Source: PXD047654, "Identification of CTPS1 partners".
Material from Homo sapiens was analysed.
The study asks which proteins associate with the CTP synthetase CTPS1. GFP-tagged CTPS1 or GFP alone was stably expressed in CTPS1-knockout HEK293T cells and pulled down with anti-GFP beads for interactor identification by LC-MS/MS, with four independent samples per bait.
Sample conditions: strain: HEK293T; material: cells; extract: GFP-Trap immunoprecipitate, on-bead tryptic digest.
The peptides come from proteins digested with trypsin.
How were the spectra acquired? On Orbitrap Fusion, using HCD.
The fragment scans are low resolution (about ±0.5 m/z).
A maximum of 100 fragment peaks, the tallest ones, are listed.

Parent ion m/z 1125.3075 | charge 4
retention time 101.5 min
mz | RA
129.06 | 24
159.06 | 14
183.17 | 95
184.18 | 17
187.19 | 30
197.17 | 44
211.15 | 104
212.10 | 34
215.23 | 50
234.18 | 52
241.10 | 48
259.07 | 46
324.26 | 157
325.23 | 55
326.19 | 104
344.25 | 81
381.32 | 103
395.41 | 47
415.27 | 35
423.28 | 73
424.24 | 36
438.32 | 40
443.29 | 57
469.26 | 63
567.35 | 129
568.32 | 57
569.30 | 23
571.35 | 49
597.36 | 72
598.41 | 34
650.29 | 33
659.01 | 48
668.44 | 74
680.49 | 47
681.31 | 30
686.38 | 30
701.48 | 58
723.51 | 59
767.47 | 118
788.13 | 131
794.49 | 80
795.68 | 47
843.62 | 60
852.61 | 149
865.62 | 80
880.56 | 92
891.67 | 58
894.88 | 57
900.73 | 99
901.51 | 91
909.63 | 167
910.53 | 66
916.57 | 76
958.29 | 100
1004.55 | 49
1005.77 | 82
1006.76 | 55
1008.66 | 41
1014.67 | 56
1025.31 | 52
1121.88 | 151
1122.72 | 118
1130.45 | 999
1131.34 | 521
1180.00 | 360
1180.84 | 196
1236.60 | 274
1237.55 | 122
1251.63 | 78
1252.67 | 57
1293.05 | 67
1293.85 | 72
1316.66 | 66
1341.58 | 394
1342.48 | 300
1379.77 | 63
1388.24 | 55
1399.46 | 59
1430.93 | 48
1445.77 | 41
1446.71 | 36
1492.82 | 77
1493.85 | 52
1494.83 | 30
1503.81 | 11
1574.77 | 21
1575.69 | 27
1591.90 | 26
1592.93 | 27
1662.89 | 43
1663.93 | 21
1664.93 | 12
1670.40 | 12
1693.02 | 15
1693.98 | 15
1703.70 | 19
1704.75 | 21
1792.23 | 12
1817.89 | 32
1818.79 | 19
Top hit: LTEVQDDKEEEEEENPLLVPLEEKAVLQEEQANLWFSK
Match probability: 0.99
Mods: none | Elemental formula: C198H309N47O72 | Precursor error: +1.0 ppm | Bond coverage: 25 of 37 | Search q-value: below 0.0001 | Protein match: pre-rRNA 2'-O-ribose RNA methyltransferase FTSJ3 (FTSJ3, Q8IY81) | Protein positions: 495-532 | Order taken from the database: L1-T2, D7-E11, P20-L21, E22-K24, A25-V26, E29-Q31, S37-K38
Peak annotations: a2 187.19, b2-H2O 197.17, b2 215.23, y2 234.18, b3-H2O 326.19, b3 344.25, y3 381.32, b4 443.29, y4 567.35, y4 13C 568.32, b5 571.35, b11++ 659.01, b6-H2O 668.44, y5 680.49, b6 686.38, b12++ 723.51, b13++ 788.13, y6 794.49, y6 13C 795.68, b14++ 852.61, y7 865.62, b15-H2O++ 900.73, b15++ 909.63, b16++ 958.29, b17-H2O++ 1005.77, b17++ 1014.67, y17++ 1025.31, y19++ 1130.45, y20++ 1180.00, y21++ 1236.60, y10 1251.63, y10 13C 1252.67, y22++ 1293.05, b11 1316.66, y23++ 1341.58, y11 1379.77, y12 1492.82, y12 13C 1493.85, b13 1574.77, y14 1662.89, y14 13C 1663.93, b14 1703.70, b14 13C 1704.75, b15 1817.89, b15 13C 1818.79